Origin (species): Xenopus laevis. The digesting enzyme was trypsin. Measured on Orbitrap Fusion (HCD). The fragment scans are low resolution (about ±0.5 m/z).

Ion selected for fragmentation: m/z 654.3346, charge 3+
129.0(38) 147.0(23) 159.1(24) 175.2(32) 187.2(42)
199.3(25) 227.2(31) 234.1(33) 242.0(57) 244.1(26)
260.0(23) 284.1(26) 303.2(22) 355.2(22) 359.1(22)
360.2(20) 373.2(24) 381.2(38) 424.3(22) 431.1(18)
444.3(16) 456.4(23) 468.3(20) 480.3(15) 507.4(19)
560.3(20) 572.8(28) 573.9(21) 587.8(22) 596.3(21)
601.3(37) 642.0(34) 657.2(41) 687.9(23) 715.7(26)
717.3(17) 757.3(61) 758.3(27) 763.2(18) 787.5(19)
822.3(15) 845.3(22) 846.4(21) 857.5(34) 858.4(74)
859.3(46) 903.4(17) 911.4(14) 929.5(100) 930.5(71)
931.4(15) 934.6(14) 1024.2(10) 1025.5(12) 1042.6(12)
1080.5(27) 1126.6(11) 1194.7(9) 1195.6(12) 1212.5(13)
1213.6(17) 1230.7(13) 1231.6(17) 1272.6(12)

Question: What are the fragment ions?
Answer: 147.0 [y1+ +K], 234.1 [y2+ +S], 381.2 [y3+ +F], 468.3 [y4+ +S], 757.3 [y7+ +TGM], 858.4 [y8+ +T], 929.5 [y9+ +A], 1042.6 [y10+ +L], 572.8 [y11++ +T], 1230.7 [y12+ +S], 159.1 [b2+ +AS], 260.0 [b3+ +T], 373.2 [b4+ +L], 187.2 [b4++], 129.0 [y1-H2O+], 911.4 [y9-H2O+], 1025.5 [y10-NH3+], 1126.6 [y11-NH3+], 1213.6 [y12-NH3+], 242.0 [b3-H2O+], 355.2 [b4-H2O+], 758.3 [y7+ M+1], 859.3 [y8+ M+1], 930.5 [y9+ M+1]

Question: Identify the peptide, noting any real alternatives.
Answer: ASTLSTAVSTLATTGMSFSK - 0.99

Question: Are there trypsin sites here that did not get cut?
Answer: Missed cleavages: none.